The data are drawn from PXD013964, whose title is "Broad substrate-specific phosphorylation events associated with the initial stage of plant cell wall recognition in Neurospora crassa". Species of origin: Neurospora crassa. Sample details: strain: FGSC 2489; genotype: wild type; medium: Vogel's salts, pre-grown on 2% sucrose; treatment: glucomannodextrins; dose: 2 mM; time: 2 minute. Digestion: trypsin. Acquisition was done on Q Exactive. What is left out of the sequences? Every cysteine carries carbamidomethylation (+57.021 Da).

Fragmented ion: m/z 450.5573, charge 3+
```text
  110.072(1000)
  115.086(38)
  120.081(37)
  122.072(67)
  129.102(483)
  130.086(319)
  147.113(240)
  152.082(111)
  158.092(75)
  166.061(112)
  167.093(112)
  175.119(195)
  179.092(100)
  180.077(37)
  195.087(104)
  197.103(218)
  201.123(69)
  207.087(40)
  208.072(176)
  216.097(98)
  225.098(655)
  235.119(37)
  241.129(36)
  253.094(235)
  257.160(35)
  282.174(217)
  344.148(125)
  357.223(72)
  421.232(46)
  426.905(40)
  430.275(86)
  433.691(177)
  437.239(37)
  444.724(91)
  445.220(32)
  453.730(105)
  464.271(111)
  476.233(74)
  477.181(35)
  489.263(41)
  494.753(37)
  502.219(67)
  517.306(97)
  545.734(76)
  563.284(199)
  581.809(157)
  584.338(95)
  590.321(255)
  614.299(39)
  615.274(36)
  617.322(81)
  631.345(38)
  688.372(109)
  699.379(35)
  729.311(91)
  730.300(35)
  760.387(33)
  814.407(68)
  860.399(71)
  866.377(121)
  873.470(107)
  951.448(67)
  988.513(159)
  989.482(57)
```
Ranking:
#1 SHHDIDRDNIK [0.99]
Mods: none
Chemical formula: C55H88N20O20
Explained intensity: 50%
Species: Neurospora crassa
What each peak is: immonium H = 110.072, b2 = 225.098, y1-H2O = 129.102, y1-NH3 = 130.086, y1 = 147.113, int(HD) = 253.094, a2 = 197.103, y9^2 = 563.284, y8 = 988.513, b3-H2O = 344.148, y7 = 873.470, b9^2 = 545.734, y4 = 489.263, b2-H2O = 207.087, y7^2 = 437.239, y8^2 = 494.753, b4 = 477.181, y6 = 760.387